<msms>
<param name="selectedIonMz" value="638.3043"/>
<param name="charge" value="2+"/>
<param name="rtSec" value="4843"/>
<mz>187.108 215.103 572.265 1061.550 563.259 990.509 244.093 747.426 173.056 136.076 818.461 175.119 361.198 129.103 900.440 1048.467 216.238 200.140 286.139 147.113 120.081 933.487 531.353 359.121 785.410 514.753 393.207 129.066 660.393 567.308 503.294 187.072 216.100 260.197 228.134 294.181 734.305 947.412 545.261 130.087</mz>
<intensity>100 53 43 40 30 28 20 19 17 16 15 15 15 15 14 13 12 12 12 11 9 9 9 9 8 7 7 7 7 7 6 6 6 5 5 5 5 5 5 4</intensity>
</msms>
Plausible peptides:
  NLTNVEWEDR, probability 90%
Modifications: none
Precursor error: +3.9 ppm
Intensity explained: 16%
Backbone bonds with an ion: 4 of 9
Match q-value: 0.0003
Organism: Homo sapiens
Measured neutral mass: 1274.594 Da
Residues whose order the peaks leave open: N1-L2, N4-V5, E6-D9
Annotation:
ion	m/z
y1+	175.12
a2+	200.14
b2+	228.13
y9-H2O++	572.27
y5+	734.31
y7+	947.41
y8+	1048.47
Another precursor seems to contribute: DVAGDASESALLK (2+), giving y1+ 147.11, b2+ 215.10, y2+ 260.20, b3+ 286.14, y5+ 531.35, y6+ 660.39, y7+ 747.43, y8+ 818.46, y9+ 933.49, y10+ 990.51, y11+ 1061.55

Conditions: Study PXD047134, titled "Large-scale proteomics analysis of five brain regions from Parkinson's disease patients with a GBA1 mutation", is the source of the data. The sample comes from Homo sapiens. Recorded for this sample: material: brain tissue; clinical group: idiopathic Parkinson's disease. Peptides were produced with trypsin as the protease. Which instrument and fragmentation? Q Exactive HF and HCD.